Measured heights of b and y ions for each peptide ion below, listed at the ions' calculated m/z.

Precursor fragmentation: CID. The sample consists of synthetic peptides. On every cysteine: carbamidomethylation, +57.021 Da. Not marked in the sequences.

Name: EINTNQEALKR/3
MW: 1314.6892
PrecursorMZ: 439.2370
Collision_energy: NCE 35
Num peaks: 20
152.111 1 y2²⁺
175.119 4 y1
208.653 1 y3²⁺
243.134 5 b2
244.171 6 y4²⁺
308.692 4 y5²⁺
357.177 3 b3
372.722 34 y6²⁺
416.298 10 y3
429.743 100 y7²⁺
458.225 1 b4
480.267 32 y8²⁺
487.335 1 y4
537.289 52 y9²⁺
571.296 4 b10²⁺
572.267 3 b5
616.378 2 y5
700.326 1 b6
744.436 1 y6
829.369 1 b7

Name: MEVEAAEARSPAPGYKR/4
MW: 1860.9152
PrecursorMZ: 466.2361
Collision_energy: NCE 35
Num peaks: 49
156.097 1 y3³⁺
175.104 1 y4³⁺
175.119 1 y1
231.134 1 y6³⁺
261.090 11 b2
262.153 1 y4²⁺
263.485 1 y7³⁺
292.496 1 y8³⁺
303.214 1 y2
310.679 4 y5²⁺
344.530 1 y9³⁺
346.198 1 y6²⁺
360.159 2 b3
368.209 8 y10³⁺
394.724 1 y7²⁺
411.223 1 y11³⁺
434.902 3 y12³⁺
438.240 1 y8²⁺
458.581 7 y13³⁺
466.277 1 y3
489.201 1 b4
501.595 14 y14³⁺
516.291 1 y9²⁺
523.299 1 y4
534.618 100 y15³⁺
537.748 1 b10²⁺
551.809 3 y10²⁺
560.238 1 b5
563.275 1 b16³⁺
577.632 28 y16³⁺
586.274 1 b11²⁺
616.331 2 y11²⁺
620.352 3 y5
621.793 1 b12²⁺
631.276 1 b6
651.849 4 y12²⁺
670.319 1 b13²⁺
687.368 14 y13²⁺
691.389 1 y6
698.830 1 b14²⁺
751.889 4 y14²⁺
760.318 1 b7
780.362 1 b15²⁺
788.441 1 y7
801.423 1 y15²⁺
831.355 1 b8
875.473 1 y8
987.456 1 b9
1074.488 1 b10

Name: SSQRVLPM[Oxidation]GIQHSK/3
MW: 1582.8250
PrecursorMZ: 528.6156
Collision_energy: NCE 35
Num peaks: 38
175.071 4 b2
186.106 1 y3²⁺
230.119 2 b4²⁺
234.145 5 y2
250.135 1 y4²⁺
279.653 2 b5²⁺
303.130 2 b3
335.188 4 y6²⁺
336.195 7 b6²⁺
371.204 5 y3
384.722 12 b7²⁺
408.705 1 y7²⁺
457.232 100 y8²⁺
458.239 19 b8²⁺
459.231 7 b4
486.750 12 b9²⁺
499.262 12 y4
513.774 20 y9²⁺
543.292 6 b10²⁺
558.299 14 b5
607.322 3 b11²⁺
612.346 5 y5
641.358 7 y11²⁺
669.368 30 y6
671.383 81 b6
675.851 15 b12²⁺
705.388 22 y12²⁺
719.367 13 b13²⁺
748.904 5 y13²⁺
768.436 1 b7
816.403 6 y7
913.456 24 y8
915.472 3 b8
972.493 2 b9
1026.540 1 y9
1085.577 1 b10
1125.609 1 y10
1213.636 1 b11

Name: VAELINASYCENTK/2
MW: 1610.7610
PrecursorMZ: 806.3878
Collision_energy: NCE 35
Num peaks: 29
248.160 1 y2
300.155 6 b3
362.203 4 y3
413.239 15 b4
451.190 1 y7²⁺
491.246 6 y4
526.324 20 b5
543.730 1 y9²⁺
600.272 1 y10²⁺
640.366 10 b6
651.277 24 y5
656.814 3 y11²⁺
711.404 22 b7
721.335 10 y12²⁺
756.854 2 y13²⁺
798.436 4 b8
814.340 23 y6
901.372 73 y7
961.499 8 b9
972.409 37 y8
1086.452 100 y9
1121.530 6 b10
1199.536 31 y10
1250.572 6 b11
1312.620 8 y11
1364.615 4 b12
1441.663 2 y12
1465.663 5 b13
1512.700 1 y13

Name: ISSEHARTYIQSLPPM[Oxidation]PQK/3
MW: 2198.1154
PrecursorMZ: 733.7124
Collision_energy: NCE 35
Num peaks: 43
260.133 6 y4²⁺
275.171 6 y2
288.155 1 b3
313.151 1 b6²⁺
357.186 7 y6²⁺
372.224 4 y3
391.201 4 b7²⁺
417.198 2 b4
457.244 2 y8²⁺
519.260 3 y4
521.273 5 y9²⁺
523.257 6 b9²⁺
554.257 3 b5
579.799 13 b10²⁺
616.312 9 y5
643.828 36 b11²⁺
659.347 5 y11²⁺
687.344 42 b12²⁺
713.365 100 y6
743.886 27 b13²⁺
781.395 2 b7
792.412 4 b14²⁺
823.440 9 y14²⁺
826.449 7 y7
882.443 4 b8
891.970 6 y15²⁺
913.481 11 y8
914.457 10 b16²⁺
956.491 2 y16²⁺
962.983 2 b17²⁺
1000.007 2 y17²⁺
1027.012 9 b18²⁺
1041.540 3 y9
1043.523 3 y18²⁺
1045.506 4 b9
1154.624 4 y10
1158.590 6 b10
1286.649 4 b11
1317.687 1 y11
1373.681 1 b12
1418.735 1 y12
1486.765 3 b13
1574.836 1 y13